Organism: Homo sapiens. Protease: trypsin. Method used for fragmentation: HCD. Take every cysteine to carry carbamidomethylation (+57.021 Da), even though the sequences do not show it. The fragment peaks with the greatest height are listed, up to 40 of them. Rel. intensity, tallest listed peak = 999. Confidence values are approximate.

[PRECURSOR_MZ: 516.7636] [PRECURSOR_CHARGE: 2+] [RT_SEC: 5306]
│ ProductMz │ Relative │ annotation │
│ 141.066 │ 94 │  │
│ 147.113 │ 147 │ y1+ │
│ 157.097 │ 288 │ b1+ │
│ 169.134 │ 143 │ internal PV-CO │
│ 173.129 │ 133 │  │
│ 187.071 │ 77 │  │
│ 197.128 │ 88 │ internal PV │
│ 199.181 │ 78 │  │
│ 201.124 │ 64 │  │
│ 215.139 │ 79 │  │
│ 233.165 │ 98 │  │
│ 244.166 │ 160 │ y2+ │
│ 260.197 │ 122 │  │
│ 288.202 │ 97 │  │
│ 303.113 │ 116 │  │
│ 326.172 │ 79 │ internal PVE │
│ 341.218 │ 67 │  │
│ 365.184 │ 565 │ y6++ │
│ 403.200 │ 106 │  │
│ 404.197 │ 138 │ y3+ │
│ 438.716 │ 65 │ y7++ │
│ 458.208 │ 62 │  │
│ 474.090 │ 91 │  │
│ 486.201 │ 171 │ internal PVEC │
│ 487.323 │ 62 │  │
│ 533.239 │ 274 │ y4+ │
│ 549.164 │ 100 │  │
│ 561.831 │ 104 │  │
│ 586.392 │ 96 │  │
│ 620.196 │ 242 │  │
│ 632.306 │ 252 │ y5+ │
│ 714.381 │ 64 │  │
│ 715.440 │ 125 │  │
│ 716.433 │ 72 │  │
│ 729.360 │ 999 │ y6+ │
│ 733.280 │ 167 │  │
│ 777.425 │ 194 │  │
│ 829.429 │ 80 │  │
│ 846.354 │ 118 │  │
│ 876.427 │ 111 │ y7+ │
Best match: (carb)-LFPVECPK, 99%
Modified residues: carbamylation on the N-terminus; Molecular formula: C47H73N11O13S; Calculated mass: 1031.5110 Da; Intensity explained: 56%; Cleavages seen: 7 of 7; Protein: Peptidylprolyl isomerase domain and WD repeat-containing protein 1 (PPWD1, Q96BP3); Residues: 507-514; Organism: Homo sapiens; Residues the ladder does not order: none